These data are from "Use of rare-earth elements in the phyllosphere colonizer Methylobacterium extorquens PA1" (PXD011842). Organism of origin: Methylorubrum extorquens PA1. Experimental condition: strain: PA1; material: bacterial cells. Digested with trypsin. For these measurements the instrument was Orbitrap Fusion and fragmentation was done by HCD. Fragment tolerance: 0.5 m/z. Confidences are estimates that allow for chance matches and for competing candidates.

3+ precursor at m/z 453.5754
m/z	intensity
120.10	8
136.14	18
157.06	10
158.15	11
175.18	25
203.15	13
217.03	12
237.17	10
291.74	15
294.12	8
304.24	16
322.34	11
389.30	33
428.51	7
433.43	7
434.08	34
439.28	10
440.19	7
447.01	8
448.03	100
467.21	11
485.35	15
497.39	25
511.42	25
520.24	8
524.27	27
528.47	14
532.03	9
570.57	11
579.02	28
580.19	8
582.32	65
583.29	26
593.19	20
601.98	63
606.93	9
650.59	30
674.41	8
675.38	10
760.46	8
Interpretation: RFYGPRPFYR
Assignment confidence: near certain
Modified residues: none
Formula: C66H91N19O13
Monoisotopic mass: 1357.7044 Da
Mass error: -0.0 ppm
Share of listed intensity explained: 50%
Neutral mass: 1357.704 Da
Labelled peaks:
imm F: 120.10
imm Y: 136.14
y(1)-NH3: 158.15
y(1): 175.18
y(4) 2+: 291.74
b(2): 304.24
b(6) 2+: 389.30
a(3): 439.28
y(7) 2+: 447.01
b(3) or y(3)-H2O: 467.21
y(3): 485.35
b(8) 2+: 511.42
b(4): 524.27
y(8) 2+: 528.47
y(4): 582.32
y(4) M+1: 583.29
y(9) 2+: 601.98